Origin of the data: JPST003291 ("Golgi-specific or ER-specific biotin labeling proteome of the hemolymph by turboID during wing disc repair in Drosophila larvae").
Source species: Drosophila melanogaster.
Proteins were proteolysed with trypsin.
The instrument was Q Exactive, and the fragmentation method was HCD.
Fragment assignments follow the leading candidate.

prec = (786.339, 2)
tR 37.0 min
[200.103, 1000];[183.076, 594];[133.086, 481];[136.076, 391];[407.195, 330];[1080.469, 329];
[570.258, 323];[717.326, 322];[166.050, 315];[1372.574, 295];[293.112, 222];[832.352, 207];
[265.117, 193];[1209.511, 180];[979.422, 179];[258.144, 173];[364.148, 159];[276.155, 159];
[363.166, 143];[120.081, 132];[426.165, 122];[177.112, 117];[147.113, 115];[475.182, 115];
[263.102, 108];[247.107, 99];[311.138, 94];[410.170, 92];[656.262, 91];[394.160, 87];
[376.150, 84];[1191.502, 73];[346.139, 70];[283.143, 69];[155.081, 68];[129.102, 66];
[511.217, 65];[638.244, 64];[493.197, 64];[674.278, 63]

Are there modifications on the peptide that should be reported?
No reportable modification.

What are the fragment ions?
147.11 y1 +K | 276.16 y2 +E | 407.20 y3 +M | 570.26 y4 +Y | 717.33 y5 +F | 832.35 y6 +D | 979.42 y7 +F | 1080.47 y8 +T | 1209.51 y9 +E | 1372.57 y10 +Y | 200.10 b2 +AQ | 363.17 b3 +Y | 129.10 y1-H2O | 258.14 y2-H2O | 1191.50 y9-H2O | 183.08 b2-NH3 | 346.14 b3-NH3 | 475.18 b4-NH3 | 263.10 FD internal | 265.12 YE-CO internal | 283.14 FY-CO internal | 293.11 YE internal | 311.14 FY internal | 364.15 TFD internal | 376.15 YET-H2O internal | 394.16 YET internal | 410.17 FDF internal | 426.17 DFY internal | 511.22 TFDF internal | 120.08 Imm-F | 136.08 Imm-Y

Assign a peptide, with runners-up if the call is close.
AQYETFDFYMEK
Est. probability: 0.99
Other candidates: none close

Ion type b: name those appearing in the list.
b2 and b3.

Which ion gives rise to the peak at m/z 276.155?
m/z 276.155, ion y2, the last 2 residues (EK), charge 1+.

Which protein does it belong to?
Larval serum protein 1 gamma chain (Lsp1gamma, P11997), residues 66 to 77 (not unique: other genes encoding it, 1).